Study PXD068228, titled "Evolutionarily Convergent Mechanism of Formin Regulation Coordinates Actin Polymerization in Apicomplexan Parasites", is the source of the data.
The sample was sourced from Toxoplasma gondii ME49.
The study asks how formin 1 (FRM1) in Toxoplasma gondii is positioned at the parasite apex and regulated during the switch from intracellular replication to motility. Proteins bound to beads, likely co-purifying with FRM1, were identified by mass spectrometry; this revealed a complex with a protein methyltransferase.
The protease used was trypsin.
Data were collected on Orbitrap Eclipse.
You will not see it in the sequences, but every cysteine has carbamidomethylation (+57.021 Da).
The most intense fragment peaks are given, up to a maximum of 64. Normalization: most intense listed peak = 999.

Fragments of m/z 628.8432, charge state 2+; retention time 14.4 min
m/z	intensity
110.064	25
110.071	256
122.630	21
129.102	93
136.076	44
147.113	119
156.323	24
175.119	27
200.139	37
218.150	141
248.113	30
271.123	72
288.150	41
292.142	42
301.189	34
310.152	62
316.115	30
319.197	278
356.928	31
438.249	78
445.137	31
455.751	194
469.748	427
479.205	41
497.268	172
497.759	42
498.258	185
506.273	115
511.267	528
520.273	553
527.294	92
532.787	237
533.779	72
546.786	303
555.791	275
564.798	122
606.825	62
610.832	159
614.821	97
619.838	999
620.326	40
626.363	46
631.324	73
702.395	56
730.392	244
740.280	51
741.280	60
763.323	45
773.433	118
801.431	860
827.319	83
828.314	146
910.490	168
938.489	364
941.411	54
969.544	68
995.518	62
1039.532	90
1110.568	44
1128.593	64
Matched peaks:
imm H	110.071
y1-H2O	129.102
y1	147.113
y2-H2O	200.139
y2	218.150
b2-NH3	271.123
b2	288.150
internal AHT-H2O	292.142
y3-H2O	301.189
internal AHT	310.152
y3	319.197
y4-H2O	438.249
b8++	469.748
b9-H2O++	511.267
b9++	520.273
y5	527.294
b10-H2O++	546.786
b10++	555.791
precursor-H2O++	619.838
precursor-NH3++	620.326
y6	626.363
b5	631.324
a6	702.395
b6	730.392
a7	773.433
b7	801.431
a8	910.490
b8	938.489
y9	969.544
b9	1039.532
b10	1110.568
Putative peptide: MRETLVAHTAK
Confidence in the match: 99%
Other contenders: n/a
Modified residues: none; Formula: C53H93N17O16S; Error: +0.9 ppm; Backbone bonds with an ion: 7 of 10; Stretches of unproven order: M1-R2, E3-L5